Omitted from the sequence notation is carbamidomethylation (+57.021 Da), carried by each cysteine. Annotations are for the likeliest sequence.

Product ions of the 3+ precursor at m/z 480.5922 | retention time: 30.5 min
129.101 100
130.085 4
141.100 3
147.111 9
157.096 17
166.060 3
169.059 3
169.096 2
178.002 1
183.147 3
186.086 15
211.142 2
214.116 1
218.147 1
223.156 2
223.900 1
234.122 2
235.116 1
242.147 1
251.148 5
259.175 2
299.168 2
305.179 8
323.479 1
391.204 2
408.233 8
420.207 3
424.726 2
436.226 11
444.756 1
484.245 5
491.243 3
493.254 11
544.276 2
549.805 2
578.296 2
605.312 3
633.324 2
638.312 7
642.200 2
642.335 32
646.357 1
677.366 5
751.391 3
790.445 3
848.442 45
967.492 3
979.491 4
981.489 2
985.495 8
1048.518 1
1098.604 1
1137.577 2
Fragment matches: 147.111 -> y(1)+; 218.147 -> y(2)+; 305.179 -> y(3)+; 420.207 -> y(4)+; 491.243 -> y(5)+; 638.312 -> y(6)+; 751.391 -> y(7)+; 848.442 -> y(8)+; 424.726 -> y(8)++; 985.495 -> y(9)+; 493.254 -> y(9)++; 642.335 -> y(12)++; 157.096 -> b(2)+; 214.116 -> b(3)+; 130.085 -> y(1)-NH3+; 967.492 -> y(9)-H2O+; 484.245 -> y(9)-H2O++; 605.312 -> y(11)-NH3++; 633.324 -> y(12)-H2O++; 129.101 -> a(2)+; 183.147 -> PI-CO internal; 186.086 -> GQ internal; 211.142 -> PI internal; 235.116 -> HP internal; 242.147 -> QI internal; 251.148 -> IH internal; 299.168 -> GQI internal; 436.226 -> GQIH internal
Candidate: GVGQIHPIFADSAK
Reliability: firm, 99%
Other contenders: -
Calculated monoisotopic mass: 1438.7569 Da
Precursor error: -1.5 ppm
Explained intensity: 84%
Bonds covered: 11 of 13
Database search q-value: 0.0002
Observed mass: 1438.755 Da

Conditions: enzyme=trypsin. MS2 spectra: HCD, acquired on Orbitrap Exploris 480.